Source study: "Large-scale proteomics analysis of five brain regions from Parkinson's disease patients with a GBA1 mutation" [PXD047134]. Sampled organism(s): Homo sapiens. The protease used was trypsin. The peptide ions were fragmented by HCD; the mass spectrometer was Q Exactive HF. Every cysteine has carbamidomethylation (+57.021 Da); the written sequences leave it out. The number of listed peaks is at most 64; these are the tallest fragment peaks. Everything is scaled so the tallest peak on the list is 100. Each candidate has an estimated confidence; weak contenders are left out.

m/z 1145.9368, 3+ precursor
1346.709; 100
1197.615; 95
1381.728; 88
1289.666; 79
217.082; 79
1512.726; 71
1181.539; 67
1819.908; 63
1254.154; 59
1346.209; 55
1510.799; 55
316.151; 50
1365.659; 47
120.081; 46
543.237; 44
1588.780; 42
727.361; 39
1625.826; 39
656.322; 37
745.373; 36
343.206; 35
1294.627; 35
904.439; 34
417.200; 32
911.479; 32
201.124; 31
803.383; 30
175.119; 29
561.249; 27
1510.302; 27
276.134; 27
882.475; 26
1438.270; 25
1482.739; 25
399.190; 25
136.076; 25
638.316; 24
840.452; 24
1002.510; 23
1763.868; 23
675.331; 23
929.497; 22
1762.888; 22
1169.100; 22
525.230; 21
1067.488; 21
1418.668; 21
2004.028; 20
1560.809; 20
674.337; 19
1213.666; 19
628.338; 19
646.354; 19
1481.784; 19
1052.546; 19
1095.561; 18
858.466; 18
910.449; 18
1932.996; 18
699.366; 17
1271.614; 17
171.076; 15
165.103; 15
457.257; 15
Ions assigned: 175.119 -> y1 +R, 343.206 -> y3 +PA, 457.257 -> y4 +N, 675.331 -> y6 +SM, 803.383 -> y8 +GA, 904.439 -> y9 +T, 1067.488 -> y10 +Y, 1181.539 -> y11 +N, 1294.627 -> y12 +I, 1365.659 -> y13 +A, 1512.726 -> y14 +F, 1625.826 -> y15 +L, 1762.888 -> y16 +H, 1819.908 -> y17 +G, 910.449 -> y17²⁺, 1932.996 -> y18 +I, 2004.028 -> y19 +A, 1002.510 -> y19²⁺, 1095.561 -> y21²⁺ +SV, 1169.100 -> y22²⁺ +F, 1197.615 -> y23²⁺ +G, 1254.154 -> y24²⁺ +I, 1289.666 -> y25²⁺ +A, 1346.209 -> y26²⁺ +L, 1381.728 -> y27²⁺ +A, 1438.270 -> y28²⁺ +I, 1481.784 -> y29²⁺ +S, 1510.302 -> y30²⁺ +G, 1560.809 -> y31²⁺ +T, 217.082 -> b2 +TD, 316.151 -> b3 +V, 417.200 -> b4 +T, 561.249 -> b6 +GS, 674.337 -> b7 +I, 745.373 -> b8 +A, 858.466 -> b9 +L, 929.497 -> b10 +A, 399.190 -> b4-H2O, 543.237 -> b6-H2O, 656.322 -> b7-H2O, 727.361 -> b8-H2O, 840.452 -> b9-H2O, 911.479 -> b10-H2O, 201.124 -> int. VT, 120.081 -> imm(F), 136.076 -> imm(Y), 1346.709 -> y26²⁺ M+1, 1510.799 -> y30²⁺ M+1
Best match: TDVTGSIALAIGFSVAIGHLFAINYTGASMNPAR
Est. probability: 99%
PTMs: none
Chemical formula: C154H243N41O46S
Share of listed intensity explained: 84%
Protein: Aquaporin-4 (AQP4, P55087)
Further peaks fit a co-eluting peptide: FQSAAIGALQEASEAYLVGLFEDTNLCAIHAK, charge 3, m/z 1146.58; its peaks: 276.134 -> b2, 699.366 -> y6, 1271.614 -> y11, 1418.668 -> y12, 1588.780 -> y14